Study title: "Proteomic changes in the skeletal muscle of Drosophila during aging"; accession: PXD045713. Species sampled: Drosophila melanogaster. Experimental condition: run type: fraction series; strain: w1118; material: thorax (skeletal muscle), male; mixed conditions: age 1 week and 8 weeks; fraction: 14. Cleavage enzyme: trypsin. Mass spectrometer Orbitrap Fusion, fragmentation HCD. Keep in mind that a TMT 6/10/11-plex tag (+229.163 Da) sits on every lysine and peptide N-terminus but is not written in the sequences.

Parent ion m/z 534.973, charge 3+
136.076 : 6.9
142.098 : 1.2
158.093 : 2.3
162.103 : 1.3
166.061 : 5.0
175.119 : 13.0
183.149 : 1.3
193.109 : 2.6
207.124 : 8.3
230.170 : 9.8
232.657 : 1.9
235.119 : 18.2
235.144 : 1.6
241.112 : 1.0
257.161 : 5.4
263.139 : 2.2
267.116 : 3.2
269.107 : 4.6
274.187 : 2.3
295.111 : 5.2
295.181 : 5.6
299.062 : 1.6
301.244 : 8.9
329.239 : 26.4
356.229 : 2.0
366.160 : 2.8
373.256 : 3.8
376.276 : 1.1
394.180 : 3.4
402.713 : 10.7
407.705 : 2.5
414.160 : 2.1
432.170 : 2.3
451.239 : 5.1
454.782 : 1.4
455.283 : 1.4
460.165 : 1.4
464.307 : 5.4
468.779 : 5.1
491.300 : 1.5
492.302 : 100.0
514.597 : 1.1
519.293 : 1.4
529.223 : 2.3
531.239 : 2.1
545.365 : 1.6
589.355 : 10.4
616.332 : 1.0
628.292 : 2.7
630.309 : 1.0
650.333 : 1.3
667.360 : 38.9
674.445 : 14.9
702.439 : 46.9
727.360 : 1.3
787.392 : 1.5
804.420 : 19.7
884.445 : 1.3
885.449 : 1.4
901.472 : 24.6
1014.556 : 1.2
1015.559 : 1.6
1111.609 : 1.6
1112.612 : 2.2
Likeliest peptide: VYPLPHMYVVR - 99%
Formula: C74[13C]4H120N17[15N]O16S | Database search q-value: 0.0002 | Measured neutral mass: 1601.897 Da | Order not shown by the fragments: M7-Y8
Peak identities:
136.076 : 6.9 (imm Y)
142.098 : 1.2 (unknown)
158.093 : 2.3 (y1-NH3)
162.103 : 1.3 (unknown)
166.061 : 5.0 (unknown)
175.119 : 13.0 (y1)
183.149 : 1.3 (unknown)
193.109 : 2.6 (unknown)
207.124 : 8.3 (internal-PH-CO)
230.170 : 9.8 (cleaved tag)
232.657 : 1.9 (unknown)
235.119 : 18.2 (internal-PH)
235.144 : 1.6 (internal-YV-CO)
241.112 : 1.0 (internal-HM-CO)
257.161 : 5.4 (y2-NH3)
263.139 : 2.2 (internal-YV)
267.116 : 3.2 (internal-MY-CO)
269.107 : 4.6 (internal-HM)
274.187 : 2.3 (y2)
295.111 : 5.2 (internal-MY)
295.181 : 5.6 (unknown)
299.062 : 1.6 (unknown)
301.244 : 8.9 (a1)
329.239 : 26.4 (b1)
356.229 : 2.0 (y3-NH3)
366.160 : 2.8 (internal-PHM)
373.256 : 3.8 (y3)
376.276 : 1.1 (unknown)
394.180 : 3.4 (internal-MYV)
402.713 : 10.7 (y6++)
407.705 : 2.5 (unknown)
414.160 : 2.1 (unknown)
432.170 : 2.3 (internal-HMY)
451.239 : 5.1 (y7++)
454.782 : 1.4 (unknown)
455.283 : 1.4 (unknown)
460.165 : 1.4 (unknown)
464.307 : 5.4 (a2)
468.779 : 5.1 (b6++)
491.300 : 1.5 (unknown)
492.302 : 100.0 (b2)
514.597 : 1.1 (unknown)
519.293 : 1.4 (y4-NH3)
529.223 : 2.3 (internal-PHMY)
531.239 : 2.1 (internal-HMYV)
545.365 : 1.6 (unknown)
589.355 : 10.4 (b3)
616.332 : 1.0 (unknown)
628.292 : 2.7 (internal-PHMYV)
630.309 : 1.0 (unknown)
650.333 : 1.3 (y5-NH3)
667.360 : 38.9 (y5)
674.445 : 14.9 (a4)
702.439 : 46.9 (b4)
727.360 : 1.3 (internal-PHMYVV)
787.392 : 1.5 (y6-NH3)
804.420 : 19.7 (y6)
884.445 : 1.3 (y7-NH3)
885.449 : 1.4 (y7-NH3 isotope)
901.472 : 24.6 (y7)
1014.556 : 1.2 (y8)
1015.559 : 1.6 (y8 isotope)
1111.609 : 1.6 (y9)
1112.612 : 2.2 (y9 isotope)